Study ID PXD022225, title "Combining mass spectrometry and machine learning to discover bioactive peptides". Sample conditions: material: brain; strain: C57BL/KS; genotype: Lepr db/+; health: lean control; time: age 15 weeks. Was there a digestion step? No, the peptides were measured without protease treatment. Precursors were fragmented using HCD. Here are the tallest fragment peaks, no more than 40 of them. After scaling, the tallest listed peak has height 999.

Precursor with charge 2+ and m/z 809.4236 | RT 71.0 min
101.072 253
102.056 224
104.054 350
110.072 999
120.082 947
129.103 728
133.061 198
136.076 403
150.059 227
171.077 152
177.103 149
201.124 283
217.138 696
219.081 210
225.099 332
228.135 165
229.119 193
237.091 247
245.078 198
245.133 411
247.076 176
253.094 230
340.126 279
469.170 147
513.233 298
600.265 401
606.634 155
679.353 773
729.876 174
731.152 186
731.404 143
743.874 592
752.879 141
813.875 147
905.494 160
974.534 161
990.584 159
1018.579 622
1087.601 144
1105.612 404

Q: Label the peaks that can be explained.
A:
mz,ion
513.233,y4
600.265,y5
245.133,b2
905.494,b7
1018.579,b8
1105.612,b9
679.353,b11^2
743.874,b12^2
1087.601,b9-H2O
217.138,a2
990.584,a8
201.124,internal IS
225.099,internal SH
229.119,internal DL
245.078,internal DE
253.094,internal HD
340.126,internal SHD
469.170,internal SHDE
102.056,imm E
104.054,imm M
110.072,imm H
136.076,imm Y

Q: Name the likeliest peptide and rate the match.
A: MIIYRDLISHDEL [99%]

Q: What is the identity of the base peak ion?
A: m/z: 110.072 | Ion: imm H | Description: the immonium ion of histidine

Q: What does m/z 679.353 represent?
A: The ion b11^2 gives the peak at m/z 679.353; it corresponds to the first 11 residues (MIIYRDLISHD), charge 2+.